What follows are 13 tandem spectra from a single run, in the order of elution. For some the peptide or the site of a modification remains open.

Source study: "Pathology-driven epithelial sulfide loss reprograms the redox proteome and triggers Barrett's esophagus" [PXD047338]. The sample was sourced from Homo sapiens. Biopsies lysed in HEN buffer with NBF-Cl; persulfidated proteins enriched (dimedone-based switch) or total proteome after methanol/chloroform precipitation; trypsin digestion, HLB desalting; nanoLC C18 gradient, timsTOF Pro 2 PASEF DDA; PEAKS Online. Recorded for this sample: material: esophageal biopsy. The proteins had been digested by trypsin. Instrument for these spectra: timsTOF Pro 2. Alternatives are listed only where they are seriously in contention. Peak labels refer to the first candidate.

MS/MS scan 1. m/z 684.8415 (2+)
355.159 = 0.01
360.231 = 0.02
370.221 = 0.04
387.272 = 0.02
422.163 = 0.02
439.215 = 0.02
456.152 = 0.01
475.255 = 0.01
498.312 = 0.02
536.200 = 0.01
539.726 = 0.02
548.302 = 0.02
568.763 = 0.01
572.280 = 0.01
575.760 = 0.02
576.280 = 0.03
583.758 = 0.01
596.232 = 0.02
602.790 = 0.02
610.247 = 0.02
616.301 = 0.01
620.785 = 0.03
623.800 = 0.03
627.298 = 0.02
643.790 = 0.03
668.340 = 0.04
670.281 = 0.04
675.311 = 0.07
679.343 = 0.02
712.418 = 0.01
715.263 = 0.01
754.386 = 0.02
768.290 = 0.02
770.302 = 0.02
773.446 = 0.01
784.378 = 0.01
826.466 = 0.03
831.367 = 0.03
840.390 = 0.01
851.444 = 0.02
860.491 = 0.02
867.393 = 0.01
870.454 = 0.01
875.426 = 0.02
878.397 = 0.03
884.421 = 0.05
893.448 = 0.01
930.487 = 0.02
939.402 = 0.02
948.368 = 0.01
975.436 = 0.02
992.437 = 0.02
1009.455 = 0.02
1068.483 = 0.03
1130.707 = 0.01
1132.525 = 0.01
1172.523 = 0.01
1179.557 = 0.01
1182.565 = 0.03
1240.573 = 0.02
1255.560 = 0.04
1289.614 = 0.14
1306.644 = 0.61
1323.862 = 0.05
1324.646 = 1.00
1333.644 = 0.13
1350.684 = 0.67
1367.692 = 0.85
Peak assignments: no ion series assigned
Top hit: no reliable match
Observed mass: 1367.668 Da

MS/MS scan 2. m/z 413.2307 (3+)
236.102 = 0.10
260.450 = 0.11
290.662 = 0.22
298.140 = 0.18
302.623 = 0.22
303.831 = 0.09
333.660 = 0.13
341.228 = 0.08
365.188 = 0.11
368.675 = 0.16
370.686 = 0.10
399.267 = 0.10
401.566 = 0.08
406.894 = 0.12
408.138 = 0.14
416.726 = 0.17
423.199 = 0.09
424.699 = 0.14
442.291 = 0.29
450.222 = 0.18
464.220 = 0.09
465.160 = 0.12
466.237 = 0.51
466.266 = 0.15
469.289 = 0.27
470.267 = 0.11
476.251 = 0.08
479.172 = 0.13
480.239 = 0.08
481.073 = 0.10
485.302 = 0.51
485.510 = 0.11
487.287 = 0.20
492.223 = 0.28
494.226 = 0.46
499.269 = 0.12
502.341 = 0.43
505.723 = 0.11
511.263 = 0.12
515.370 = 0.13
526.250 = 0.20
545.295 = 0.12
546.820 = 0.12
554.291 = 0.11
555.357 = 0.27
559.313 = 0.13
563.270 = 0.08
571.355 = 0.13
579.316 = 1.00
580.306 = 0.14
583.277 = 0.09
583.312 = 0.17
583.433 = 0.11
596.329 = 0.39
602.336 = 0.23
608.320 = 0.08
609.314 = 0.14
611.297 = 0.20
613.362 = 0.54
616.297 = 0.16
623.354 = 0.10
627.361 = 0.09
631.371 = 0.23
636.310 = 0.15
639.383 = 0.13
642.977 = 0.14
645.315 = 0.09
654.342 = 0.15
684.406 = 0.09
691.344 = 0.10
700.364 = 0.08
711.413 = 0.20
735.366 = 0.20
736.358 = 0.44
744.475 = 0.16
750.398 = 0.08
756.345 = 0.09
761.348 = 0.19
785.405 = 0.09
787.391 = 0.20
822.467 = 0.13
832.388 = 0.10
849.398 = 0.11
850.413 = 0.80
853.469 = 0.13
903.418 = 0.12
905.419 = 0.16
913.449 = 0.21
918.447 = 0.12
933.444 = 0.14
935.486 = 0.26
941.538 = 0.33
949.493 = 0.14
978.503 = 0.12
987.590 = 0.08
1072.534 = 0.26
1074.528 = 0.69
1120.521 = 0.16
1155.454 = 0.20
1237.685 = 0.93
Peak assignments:
precursor 1237.685
b7 850.413
y5-H2O 613.362
a4 466.237
y4-NH3 485.302
b4 494.226
b6 736.358
y4 502.341
y5 631.371
b6++ 368.675
y6 744.475
y9-NH3++ 554.291
b7-H2O 832.388
b3 341.228
Top hit: LRAEIENIKK + an aluminium ion in place of three protons (+23.958 Da) (site open) 0.90
Species: Homo sapiens; Observed mass: 1236.670 Da

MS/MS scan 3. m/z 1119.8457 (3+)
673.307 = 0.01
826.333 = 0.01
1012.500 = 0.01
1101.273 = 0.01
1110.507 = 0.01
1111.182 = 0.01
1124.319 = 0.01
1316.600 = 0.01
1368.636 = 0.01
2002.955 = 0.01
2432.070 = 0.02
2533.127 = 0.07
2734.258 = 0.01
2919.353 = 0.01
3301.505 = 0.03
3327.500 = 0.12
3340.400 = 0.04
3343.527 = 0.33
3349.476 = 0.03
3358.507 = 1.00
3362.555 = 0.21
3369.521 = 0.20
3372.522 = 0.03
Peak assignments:
y25 2533.127
y24 2432.070
y29 2919.353
y26++ 1316.600
Top hit: AHQTGETVTGSGTQTQAGATQTVEQDSSHQTGR with an M+1 precursor 0.50
Observed mass: 3356.515 Da (M+1 peak)

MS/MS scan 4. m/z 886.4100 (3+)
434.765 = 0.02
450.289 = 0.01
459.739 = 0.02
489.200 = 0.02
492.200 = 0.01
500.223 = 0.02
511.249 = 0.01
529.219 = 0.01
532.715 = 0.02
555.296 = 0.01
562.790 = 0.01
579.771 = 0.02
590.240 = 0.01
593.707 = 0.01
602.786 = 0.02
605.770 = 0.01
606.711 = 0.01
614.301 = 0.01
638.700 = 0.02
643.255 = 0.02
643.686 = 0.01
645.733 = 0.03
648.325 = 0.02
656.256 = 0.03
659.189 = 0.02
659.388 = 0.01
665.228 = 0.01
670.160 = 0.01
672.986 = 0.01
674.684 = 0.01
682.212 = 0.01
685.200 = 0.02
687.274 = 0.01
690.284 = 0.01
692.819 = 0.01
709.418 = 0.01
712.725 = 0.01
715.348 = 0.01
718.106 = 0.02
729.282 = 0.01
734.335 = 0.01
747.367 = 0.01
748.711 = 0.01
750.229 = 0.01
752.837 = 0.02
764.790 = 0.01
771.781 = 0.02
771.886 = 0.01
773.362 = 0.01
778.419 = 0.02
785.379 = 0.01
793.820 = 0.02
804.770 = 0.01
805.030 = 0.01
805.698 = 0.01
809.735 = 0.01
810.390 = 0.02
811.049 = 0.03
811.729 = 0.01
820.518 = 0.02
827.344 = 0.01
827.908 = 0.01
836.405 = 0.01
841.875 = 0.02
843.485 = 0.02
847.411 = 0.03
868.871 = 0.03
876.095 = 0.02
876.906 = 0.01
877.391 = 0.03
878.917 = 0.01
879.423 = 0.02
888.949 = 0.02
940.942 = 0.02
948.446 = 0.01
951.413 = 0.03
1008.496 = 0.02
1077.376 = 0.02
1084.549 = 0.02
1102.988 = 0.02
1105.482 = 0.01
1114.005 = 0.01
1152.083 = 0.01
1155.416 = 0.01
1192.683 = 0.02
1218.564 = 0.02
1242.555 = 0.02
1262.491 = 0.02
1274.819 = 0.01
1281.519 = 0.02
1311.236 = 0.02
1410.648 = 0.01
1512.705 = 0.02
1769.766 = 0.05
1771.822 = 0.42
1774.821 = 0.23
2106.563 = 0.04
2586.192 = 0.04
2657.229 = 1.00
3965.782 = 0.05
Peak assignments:
y7 847.411
b8 879.423
b19++ 940.942
y8++ 459.739
y5 648.325
y11 1218.564
y14++ 752.837
b9-H2O 948.446
Top hit: LDQGNLHTSVSSAQGQDAAQSEEKR with an M+1 precursor 0.40; or LDQGN[Deamidated]LHTSVSSAQGQDAAQSEEKR 0.10; or LDQGNLHTSVSSAQ[Deamidated]GQDAAQSEEKR 0.05
Observed mass: 2656.208 Da (M+1 peak)

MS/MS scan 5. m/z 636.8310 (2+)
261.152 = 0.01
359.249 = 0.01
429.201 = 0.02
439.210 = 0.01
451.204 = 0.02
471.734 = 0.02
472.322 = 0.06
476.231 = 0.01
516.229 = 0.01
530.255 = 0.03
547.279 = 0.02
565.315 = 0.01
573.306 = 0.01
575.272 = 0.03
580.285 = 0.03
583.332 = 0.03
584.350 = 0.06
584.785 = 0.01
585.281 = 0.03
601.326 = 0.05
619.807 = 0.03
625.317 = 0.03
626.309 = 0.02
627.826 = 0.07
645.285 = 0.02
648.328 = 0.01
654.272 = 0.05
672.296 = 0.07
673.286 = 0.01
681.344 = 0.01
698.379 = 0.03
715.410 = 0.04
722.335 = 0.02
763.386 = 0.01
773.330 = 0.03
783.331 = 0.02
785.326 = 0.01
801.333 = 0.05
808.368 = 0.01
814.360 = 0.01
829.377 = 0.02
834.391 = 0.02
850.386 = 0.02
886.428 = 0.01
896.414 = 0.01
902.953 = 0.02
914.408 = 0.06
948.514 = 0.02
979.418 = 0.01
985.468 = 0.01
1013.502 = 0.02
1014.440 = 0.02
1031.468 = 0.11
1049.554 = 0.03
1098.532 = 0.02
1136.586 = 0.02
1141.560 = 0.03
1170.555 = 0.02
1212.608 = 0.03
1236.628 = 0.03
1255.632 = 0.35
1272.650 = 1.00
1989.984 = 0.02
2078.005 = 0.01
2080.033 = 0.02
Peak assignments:
precursor 1272.650
y8 1031.468
precursor-H2O++ 627.826
y4 472.322
b7 914.408
b6 801.333
y9++ 580.285
y9-H2O 1141.560
y5 625.317
b6-H2O 783.331
y6-NH3 722.335
y7-H2O 850.386
b9 1098.532
y8-NH3 1014.440
b8 985.468
b7-H2O 896.414
b5 648.328
y8++ 516.229
Top hit: LKYENELALR and an aluminium ion in place of three protons (+23.958 Da), position not fixed by the fragments 0.90
Observed mass: 1271.647 Da

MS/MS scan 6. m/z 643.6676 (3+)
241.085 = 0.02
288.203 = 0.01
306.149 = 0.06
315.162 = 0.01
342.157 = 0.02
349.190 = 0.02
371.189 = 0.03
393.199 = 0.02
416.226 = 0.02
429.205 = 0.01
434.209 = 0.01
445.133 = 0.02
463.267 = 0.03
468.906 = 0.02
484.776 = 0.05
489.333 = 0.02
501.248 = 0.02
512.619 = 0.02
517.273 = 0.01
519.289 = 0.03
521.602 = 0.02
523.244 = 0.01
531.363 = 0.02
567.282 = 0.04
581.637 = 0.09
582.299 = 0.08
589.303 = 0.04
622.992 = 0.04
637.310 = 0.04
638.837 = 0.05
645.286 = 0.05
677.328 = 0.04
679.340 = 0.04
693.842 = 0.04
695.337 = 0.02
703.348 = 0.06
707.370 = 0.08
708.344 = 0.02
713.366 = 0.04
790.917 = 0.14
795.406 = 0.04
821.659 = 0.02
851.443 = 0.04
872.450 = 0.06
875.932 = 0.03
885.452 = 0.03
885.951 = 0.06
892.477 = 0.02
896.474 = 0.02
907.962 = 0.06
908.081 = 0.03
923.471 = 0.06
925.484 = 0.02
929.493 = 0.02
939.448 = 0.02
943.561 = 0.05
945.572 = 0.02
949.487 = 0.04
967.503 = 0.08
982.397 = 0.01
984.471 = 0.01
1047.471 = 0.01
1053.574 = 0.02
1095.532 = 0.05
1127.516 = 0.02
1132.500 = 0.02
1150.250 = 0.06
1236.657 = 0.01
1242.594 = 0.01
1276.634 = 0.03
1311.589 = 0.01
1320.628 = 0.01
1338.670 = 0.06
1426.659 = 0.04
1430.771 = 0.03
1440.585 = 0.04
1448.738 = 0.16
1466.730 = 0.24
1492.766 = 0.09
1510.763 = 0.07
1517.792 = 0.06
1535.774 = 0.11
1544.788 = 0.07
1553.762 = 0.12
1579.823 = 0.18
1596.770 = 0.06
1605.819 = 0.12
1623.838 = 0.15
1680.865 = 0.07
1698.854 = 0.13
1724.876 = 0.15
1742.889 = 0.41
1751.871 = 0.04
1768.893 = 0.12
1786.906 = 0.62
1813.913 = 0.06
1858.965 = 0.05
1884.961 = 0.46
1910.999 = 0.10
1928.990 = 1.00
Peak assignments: no ion series assigned
Top hit: no peptide assigned
Observed mass: 1927.981 Da

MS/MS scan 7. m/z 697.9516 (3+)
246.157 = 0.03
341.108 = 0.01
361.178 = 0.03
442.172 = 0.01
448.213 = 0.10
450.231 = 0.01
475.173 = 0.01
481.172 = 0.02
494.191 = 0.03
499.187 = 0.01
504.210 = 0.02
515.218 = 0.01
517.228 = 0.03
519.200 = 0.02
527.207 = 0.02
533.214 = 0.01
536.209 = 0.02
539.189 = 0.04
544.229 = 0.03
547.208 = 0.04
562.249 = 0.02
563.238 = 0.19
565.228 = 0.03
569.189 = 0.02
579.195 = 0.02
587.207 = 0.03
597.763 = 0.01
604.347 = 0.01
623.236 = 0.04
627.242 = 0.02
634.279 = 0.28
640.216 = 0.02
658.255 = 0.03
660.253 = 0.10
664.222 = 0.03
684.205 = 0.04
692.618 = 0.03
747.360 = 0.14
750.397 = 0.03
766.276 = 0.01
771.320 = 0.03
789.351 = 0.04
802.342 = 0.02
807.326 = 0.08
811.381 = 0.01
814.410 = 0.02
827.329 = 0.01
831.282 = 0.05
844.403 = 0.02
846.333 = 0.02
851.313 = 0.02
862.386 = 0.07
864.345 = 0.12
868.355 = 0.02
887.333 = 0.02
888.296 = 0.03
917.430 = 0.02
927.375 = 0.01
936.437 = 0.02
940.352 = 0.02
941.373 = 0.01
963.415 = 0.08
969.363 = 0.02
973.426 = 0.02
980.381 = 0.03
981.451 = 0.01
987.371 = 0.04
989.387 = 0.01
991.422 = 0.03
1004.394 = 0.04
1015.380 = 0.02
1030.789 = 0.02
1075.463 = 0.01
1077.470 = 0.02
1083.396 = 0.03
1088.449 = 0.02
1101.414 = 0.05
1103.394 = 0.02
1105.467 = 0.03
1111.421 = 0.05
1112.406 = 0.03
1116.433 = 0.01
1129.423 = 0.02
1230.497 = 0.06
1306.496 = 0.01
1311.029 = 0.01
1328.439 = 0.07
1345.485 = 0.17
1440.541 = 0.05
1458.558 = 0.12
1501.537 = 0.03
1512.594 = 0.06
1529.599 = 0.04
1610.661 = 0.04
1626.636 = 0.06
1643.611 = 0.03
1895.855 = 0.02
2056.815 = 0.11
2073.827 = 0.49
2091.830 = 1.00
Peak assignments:
precursor 2091.830
y6 634.279
y5 563.238
b12 1345.485
y7 747.360
b13 1458.558
y4 448.213
y8 862.386
b12-NH3 1328.439
b14-NH3 1512.594
b15-H2O 1626.636
b7 831.282
b13-H2O 1440.541
b10 1101.414
b9 987.371
b6 684.205
b14 1529.599
y2 246.157
b9++ 494.191
y10 1105.467
y9 991.422
y3 361.178
b8 888.296
y10-H2O++ 544.229
b10-H2O 1083.396
y9-H2O 973.426
y17 1895.855
y10-NH3 1088.449
b5 569.189
b9-H2O 969.363
Top hit: GDRSEDFGVNEDLADSDAR plus an aluminium ion in place of three protons (+23.958 Da), site not determined 0.90
Species: Homo sapiens; Observed mass: 2090.833 Da

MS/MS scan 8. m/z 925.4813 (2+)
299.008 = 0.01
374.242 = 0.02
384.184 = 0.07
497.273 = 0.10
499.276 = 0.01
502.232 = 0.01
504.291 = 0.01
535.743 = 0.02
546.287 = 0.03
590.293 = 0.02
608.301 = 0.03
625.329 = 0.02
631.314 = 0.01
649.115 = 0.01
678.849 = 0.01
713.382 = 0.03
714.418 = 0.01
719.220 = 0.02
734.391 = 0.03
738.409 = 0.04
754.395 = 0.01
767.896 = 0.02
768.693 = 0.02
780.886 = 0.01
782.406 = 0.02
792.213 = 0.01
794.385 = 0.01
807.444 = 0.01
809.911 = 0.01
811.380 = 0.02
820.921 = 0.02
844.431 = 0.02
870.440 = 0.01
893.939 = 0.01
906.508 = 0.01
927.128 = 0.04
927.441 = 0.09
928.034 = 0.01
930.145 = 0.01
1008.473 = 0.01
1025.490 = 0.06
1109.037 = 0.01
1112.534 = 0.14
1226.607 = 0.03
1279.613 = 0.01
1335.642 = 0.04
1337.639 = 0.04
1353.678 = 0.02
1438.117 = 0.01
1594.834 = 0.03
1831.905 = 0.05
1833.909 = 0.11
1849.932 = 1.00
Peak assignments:
precursor 1849.932
y10 1112.534
b4 497.273
b3 384.184
y9 1025.490
b6 738.409
y12-H2O 1335.642
b5-NH3 608.301
y5 546.287
y14 1594.834
b5 625.329
y3 374.242
y12 1353.678
y9-NH3 1008.473
b7-H2O 807.444
b8-H2O 906.508
y7-NH3 794.385
Top hit: [Formyl]-VQQLQISVDQHGDNLK 0.85
Precursor mass error: +8.1 ppm; Species: Homo sapiens; Observed mass: 1848.948 Da

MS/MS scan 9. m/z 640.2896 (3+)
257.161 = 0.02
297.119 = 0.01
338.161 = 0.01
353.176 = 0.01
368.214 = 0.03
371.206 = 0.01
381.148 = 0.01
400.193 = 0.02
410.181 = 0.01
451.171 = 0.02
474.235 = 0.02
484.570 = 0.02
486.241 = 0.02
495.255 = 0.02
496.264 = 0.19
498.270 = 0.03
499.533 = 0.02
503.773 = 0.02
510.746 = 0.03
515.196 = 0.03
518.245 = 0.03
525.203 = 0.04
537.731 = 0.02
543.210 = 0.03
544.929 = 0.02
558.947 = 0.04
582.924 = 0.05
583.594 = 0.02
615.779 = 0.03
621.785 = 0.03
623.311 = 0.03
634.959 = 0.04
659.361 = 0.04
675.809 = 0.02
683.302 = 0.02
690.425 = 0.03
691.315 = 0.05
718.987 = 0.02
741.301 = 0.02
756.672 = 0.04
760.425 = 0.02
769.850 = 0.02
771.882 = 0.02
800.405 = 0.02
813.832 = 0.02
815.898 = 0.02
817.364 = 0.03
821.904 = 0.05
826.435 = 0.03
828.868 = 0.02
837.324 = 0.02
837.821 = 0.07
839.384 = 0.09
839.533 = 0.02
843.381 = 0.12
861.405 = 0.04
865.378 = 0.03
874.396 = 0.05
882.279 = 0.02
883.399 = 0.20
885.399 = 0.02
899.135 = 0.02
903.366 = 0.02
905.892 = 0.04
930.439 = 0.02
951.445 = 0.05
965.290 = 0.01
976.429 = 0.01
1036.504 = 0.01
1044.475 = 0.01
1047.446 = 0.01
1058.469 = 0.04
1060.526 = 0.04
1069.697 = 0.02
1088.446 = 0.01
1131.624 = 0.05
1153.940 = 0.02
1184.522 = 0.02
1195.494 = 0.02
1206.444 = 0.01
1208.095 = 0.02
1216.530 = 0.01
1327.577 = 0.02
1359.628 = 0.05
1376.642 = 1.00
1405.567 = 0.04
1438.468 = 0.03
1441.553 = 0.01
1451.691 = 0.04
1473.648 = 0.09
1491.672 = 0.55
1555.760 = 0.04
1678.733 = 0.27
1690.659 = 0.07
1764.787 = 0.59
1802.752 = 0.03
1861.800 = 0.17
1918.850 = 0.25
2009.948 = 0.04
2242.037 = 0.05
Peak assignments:
y10 1376.642
y13 1764.787
y11 1491.672
precursor 1918.850
y4 496.264
y6-H2O 843.381
y12++ 839.384
y11-H2O 1473.648
y13-NH3++ 874.396
y10-NH3 1359.628
y6 861.405
b9 1058.469
b5-H2O 525.203
b5 543.210
y7 976.429
b4-H2O 410.181
Top hit: GPSWDPFRDW[Oxidation]YPHSR 0.75
Observed mass: 1917.847 Da

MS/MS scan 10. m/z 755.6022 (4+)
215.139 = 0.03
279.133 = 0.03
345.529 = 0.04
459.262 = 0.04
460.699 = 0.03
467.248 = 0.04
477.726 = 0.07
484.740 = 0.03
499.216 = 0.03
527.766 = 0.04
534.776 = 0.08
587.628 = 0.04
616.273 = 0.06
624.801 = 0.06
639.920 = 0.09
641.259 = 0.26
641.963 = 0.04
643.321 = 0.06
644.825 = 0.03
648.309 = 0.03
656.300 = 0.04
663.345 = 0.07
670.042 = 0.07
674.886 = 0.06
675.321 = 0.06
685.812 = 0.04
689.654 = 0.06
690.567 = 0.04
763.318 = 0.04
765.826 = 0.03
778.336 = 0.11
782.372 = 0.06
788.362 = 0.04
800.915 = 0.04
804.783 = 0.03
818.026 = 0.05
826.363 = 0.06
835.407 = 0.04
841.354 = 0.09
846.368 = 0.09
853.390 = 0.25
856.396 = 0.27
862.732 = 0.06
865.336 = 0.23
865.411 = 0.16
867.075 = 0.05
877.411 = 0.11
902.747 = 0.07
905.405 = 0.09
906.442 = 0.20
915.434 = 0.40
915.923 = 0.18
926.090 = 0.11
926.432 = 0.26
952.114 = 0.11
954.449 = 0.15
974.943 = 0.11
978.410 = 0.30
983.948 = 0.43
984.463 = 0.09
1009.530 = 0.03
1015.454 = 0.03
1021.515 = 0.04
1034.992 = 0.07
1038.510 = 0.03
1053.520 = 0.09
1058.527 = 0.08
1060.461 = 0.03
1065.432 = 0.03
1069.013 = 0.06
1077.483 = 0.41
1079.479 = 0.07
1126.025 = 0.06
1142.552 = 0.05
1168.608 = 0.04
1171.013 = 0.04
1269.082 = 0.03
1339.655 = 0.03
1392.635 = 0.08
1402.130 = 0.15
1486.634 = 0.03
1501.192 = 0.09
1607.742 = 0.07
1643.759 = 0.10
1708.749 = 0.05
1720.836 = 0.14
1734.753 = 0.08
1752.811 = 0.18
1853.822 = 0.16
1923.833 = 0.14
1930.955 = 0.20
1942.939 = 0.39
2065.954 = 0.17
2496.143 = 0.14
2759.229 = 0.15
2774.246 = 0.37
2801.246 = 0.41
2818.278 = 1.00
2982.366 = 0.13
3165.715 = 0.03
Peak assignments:
y17++ 983.948
y25-H2O 2801.246
y18 2065.954
y16 1853.822
b9 954.449
y17-H2O++ 974.943
b26+++ 952.114
b8 841.354
b10 1053.520
y15-H2O 1734.753
y17+++ 656.300
y22++ 1269.082
Top hit: SLPGQNEDLVLTGYQVDKNKDDELTGF and an aluminium ion in place of three protons (+23.958 Da), position not fixed by the fragments 0.40
Observed mass: 3018.380 Da

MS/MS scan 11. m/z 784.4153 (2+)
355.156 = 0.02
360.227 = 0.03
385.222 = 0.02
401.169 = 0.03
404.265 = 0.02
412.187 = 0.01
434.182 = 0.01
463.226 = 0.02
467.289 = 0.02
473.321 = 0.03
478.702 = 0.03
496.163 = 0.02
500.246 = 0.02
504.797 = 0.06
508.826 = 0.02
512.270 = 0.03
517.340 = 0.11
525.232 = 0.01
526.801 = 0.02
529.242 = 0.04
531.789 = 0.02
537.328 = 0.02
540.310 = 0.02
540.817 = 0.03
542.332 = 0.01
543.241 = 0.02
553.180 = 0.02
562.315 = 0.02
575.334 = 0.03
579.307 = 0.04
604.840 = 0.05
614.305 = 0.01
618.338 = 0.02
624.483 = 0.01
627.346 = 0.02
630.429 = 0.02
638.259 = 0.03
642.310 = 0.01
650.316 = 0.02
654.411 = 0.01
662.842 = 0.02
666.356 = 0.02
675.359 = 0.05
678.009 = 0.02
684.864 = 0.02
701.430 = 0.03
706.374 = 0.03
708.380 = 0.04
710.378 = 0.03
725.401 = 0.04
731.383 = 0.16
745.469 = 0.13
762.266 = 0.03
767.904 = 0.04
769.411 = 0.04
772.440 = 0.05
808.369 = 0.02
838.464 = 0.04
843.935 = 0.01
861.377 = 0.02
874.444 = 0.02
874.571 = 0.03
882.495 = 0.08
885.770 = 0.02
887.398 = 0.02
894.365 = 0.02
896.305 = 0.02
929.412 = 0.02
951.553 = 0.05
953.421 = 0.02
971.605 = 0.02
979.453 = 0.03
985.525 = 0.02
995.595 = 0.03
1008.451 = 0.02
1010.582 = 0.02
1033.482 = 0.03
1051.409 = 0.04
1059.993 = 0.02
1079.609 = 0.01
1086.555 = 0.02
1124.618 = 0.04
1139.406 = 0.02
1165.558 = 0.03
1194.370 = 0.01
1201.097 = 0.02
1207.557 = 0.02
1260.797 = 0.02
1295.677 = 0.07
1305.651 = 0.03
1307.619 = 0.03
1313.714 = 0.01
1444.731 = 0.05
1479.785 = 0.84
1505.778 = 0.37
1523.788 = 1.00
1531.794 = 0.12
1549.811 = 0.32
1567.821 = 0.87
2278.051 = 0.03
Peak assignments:
precursor 1567.821
y4 517.340
y7 882.495
y6 769.411
y12++ 706.374
y10-H2O++ 575.334
y8 995.595
b10-H2O 1033.482
b4 401.169
y3 404.265
y9-NH3++ 540.310
y5 630.429
y9-NH3 1079.609
Top hit: GVDEATIIDILTKR + an aluminium ion in place of three protons (+23.958 Da) (site open) 0.40
Observed mass: 1566.816 Da

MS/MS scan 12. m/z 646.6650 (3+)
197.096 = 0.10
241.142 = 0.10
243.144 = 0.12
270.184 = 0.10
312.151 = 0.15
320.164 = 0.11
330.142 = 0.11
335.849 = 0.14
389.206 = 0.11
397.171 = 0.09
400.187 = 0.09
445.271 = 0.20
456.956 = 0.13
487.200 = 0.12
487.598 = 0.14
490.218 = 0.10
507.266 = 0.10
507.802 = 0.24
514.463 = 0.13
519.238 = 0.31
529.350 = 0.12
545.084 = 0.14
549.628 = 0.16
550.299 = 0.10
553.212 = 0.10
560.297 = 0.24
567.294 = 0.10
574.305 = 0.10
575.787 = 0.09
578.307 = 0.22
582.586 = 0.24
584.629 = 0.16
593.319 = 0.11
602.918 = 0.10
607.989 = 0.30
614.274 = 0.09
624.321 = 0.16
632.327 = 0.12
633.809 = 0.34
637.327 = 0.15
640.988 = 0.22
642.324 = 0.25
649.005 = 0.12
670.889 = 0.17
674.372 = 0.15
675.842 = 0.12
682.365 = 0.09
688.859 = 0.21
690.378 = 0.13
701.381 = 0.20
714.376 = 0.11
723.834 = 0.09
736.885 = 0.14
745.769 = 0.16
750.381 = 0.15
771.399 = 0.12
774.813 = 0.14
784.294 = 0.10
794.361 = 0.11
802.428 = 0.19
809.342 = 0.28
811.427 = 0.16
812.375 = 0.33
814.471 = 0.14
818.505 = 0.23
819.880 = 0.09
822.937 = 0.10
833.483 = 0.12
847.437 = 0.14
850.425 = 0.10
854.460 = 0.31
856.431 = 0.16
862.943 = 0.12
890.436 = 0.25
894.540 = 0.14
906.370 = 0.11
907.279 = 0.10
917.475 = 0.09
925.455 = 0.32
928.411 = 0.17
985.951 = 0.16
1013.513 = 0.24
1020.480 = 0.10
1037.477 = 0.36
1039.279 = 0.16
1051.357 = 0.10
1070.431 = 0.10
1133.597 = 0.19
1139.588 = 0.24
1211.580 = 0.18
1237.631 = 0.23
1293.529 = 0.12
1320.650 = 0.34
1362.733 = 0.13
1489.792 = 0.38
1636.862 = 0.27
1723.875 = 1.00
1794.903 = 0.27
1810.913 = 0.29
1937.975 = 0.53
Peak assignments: no ion series assigned
Top hit: no peptide assigned
Observed mass: 1936.973 Da

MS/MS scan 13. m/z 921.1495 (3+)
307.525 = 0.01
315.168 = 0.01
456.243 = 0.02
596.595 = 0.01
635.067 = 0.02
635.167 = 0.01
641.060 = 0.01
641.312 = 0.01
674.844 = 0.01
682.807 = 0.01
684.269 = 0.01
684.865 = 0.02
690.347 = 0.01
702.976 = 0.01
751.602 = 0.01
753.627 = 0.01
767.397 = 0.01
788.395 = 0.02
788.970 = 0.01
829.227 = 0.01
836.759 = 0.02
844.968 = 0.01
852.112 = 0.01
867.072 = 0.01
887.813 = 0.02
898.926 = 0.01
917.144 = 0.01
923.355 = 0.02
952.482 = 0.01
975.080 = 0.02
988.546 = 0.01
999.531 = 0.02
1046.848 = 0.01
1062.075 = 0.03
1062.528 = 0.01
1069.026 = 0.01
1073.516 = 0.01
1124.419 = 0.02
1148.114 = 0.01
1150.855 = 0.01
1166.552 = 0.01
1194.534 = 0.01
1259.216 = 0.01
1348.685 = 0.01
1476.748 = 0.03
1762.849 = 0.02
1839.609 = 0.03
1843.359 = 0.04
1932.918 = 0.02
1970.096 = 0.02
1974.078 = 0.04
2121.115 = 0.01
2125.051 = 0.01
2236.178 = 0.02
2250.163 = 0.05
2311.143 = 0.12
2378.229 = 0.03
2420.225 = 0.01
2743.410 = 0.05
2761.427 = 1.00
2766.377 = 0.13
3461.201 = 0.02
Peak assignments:
precursor 2761.427
y20 2250.163
y18 1974.078
y21 2378.229
y9 999.531
b6 788.395
b9 1073.516
y19 2121.115
b5 641.312
y12 1348.685
y15++ 844.968
y12++ 674.844
Top hit: [Formyl]-LLEQEFADVIVKPHDPATVDEVLR 0.35
Observed mass: 2760.427 Da